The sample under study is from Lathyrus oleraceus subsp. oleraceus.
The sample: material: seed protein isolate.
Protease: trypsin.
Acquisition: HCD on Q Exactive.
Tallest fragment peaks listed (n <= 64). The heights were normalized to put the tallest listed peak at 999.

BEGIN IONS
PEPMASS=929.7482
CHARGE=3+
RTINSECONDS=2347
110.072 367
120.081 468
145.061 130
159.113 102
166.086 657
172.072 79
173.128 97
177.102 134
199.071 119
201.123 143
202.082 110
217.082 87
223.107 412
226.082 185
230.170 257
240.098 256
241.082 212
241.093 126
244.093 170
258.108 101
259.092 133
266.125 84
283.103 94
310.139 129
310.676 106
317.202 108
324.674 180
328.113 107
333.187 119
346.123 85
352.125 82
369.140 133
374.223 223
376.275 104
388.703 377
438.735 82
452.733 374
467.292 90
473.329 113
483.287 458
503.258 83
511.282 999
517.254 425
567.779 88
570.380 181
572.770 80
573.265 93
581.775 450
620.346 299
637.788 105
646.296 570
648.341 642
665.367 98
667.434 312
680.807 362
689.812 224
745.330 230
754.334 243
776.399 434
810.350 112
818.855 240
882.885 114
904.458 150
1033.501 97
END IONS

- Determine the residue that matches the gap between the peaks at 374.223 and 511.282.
  Difference 137.059, in line with histidine (H) (residue mass 137.059).

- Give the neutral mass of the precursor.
  2786.223 Da; that is (m/z − 1.00728) times 3.

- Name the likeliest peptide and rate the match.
  (+229.16)-SGHHQQEEESEEQNEGNSVLSGF 0.99

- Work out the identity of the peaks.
  166.086	y1
223.107	y2
310.139	y3
317.202	b1
374.223	b2
511.282	b3
648.341	b4
324.674	b4 2+
776.399	b5
388.703	b5 2+
904.458	b6
452.733	b6 2+
1033.501	b7
517.254	b7 2+
581.775	b8 2+
646.296	b9 2+
689.812	b10 2+
754.334	b11 2+
818.855	b12 2+
882.885	b13 2+
572.770	b8-H2O 2+
573.265	b8-NH3 2+
637.788	b9-NH3 2+
680.807	b10-H2O 2+
745.330	b11-H2O 2+
483.287	a3
620.346	a4
145.061	SG internal
172.072	GN internal
173.128	LS-CO internal
199.071	ES-H2O internal
201.123	LS internal
202.082	NS internal
217.082	ES internal
226.082	NE-H2O internal
240.098	QE-H2O internal
241.082	EE-H2O internal
244.093	NE internal
258.108	QE internal
259.092	EE internal
266.125	HQ internal
328.113	EES-H2O internal
346.123	EES internal
110.072	immonium H
120.081	immonium F
230.170	intact tag

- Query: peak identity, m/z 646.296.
  Assignment for m/z 646.296: b9 2+, i.e. the first 9 residues (SGHHQQEEE), charge 2+.

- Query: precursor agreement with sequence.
  The mass error is +0.3 ppm, as the calculated m/z is 929.7479.

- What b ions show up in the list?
  b1, b2, b3, b4, b5, b6, b7, b8, b9, b10, b11, b12 and b13.